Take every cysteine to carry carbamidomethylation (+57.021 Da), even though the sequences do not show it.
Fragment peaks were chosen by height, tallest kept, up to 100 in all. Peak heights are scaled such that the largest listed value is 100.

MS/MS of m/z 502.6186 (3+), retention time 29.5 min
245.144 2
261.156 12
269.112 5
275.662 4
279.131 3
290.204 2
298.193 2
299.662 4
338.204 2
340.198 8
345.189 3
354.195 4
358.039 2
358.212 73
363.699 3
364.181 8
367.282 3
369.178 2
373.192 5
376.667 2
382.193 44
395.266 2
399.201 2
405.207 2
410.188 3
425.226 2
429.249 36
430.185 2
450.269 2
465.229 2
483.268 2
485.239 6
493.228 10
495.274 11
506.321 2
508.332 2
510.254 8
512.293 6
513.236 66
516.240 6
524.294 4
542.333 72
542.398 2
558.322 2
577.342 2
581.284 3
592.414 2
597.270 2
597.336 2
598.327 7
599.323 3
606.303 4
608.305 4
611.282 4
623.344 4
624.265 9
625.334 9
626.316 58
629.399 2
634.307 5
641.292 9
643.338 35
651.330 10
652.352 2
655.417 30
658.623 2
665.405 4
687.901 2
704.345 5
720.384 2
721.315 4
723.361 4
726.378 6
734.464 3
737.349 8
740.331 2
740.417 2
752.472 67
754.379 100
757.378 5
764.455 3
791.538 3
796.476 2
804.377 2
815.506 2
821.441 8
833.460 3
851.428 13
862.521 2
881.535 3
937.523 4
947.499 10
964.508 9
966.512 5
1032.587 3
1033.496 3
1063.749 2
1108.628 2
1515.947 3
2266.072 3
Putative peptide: MLHMIQPLLAPGGK
Confidence: 0.99
PTMs: none | Chemical formula: C68H116N18O16S2 | Calculated monoisotopic mass: 1504.8258 Da | Matched intensity: 75% | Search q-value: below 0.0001 | Observed mass: 1504.834 Da | Order not fixed by the main ion series: L2-H3, G12-K14
Peak labels:
ion	m/z
y3	261.156
y4-H2O	340.198
a3	354.195
y4	358.212
b3-H2O	364.181
b6-NH3++	369.178
internal-MIQ	373.192
b3	382.193
internal-PLLA	395.266
y5	429.249
a4	485.239
internal-LHMI	495.274
internal-HMIQ	510.254
b4	513.236
y6	542.333
a5	598.327
b5-H2O	608.305
b11++	623.344
b5	626.316
b12-NH3++	643.338
y7	655.417
y13++	687.901
a6	726.378
b6-NH3	737.349
y8	752.472
b6	754.379
b7	851.428
b8-NH3	947.499
b8	964.508

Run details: Sample species: Phytophthora nicotianae. Cleavage enzyme: trypsin. For these measurements the instrument was timsTOF Pro.